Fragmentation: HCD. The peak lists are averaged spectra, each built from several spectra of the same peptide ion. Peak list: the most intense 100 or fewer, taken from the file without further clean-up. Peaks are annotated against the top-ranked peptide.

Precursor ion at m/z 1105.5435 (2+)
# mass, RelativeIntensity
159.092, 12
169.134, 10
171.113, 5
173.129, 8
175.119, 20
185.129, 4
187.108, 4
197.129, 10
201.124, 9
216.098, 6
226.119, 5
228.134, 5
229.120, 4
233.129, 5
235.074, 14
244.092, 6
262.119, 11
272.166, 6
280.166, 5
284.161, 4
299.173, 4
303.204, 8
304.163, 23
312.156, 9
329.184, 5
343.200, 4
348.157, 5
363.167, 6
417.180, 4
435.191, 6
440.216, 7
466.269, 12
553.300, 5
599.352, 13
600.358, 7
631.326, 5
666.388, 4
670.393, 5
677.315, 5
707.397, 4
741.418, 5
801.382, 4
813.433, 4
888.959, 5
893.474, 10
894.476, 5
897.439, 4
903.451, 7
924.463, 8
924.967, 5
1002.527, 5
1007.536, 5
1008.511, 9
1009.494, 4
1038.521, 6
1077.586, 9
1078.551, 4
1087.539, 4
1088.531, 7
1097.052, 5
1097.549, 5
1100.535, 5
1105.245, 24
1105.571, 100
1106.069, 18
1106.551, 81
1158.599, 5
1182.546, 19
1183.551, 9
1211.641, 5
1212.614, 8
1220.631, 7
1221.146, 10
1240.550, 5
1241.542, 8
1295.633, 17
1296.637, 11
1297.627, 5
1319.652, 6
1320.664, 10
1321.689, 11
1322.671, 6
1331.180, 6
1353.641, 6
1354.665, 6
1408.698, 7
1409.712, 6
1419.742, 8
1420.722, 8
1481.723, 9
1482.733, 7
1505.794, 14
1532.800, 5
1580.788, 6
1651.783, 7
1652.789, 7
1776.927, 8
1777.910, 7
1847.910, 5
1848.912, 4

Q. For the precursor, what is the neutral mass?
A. Multiplying (m/z − 1.00728) by 2 gives a neutral mass of 2209.072 Da.

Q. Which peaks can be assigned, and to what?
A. 303.20 is y3 | 466.27 is y4 | 707.40 is y6 | 893.47 is y8 | 1008.51 is y9 | 1182.55 is y10 | 1295.63 is y11 | 1408.70 is y12 | 1651.78 is y14 | 1847.91 is y16 | 924.46 is y16++ | 262.12 is b2 | 363.17 is b3 | 897.44 is b8-H2O | 1097.05 is prec-NH3++ | 312.16 is int. PVD | 440.22 is int. PVDQ | 553.30 is int. PVDQL | 666.39 is int. PVDQLL | 894.48 is y8 13C | 924.97 is y16++ 13C | 1097.55 is prec-NH3++ 13C | 1183.55 is y10 13C | 1296.64 is y11 13C | 1297.63 is y11 13C2 | 1409.71 is y12 13C | 1652.79 is y14 13C | 1848.91 is y16 13C

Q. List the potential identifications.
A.
* FNTPVDQLLC[+71.0371]DGEQIYGVK [99%]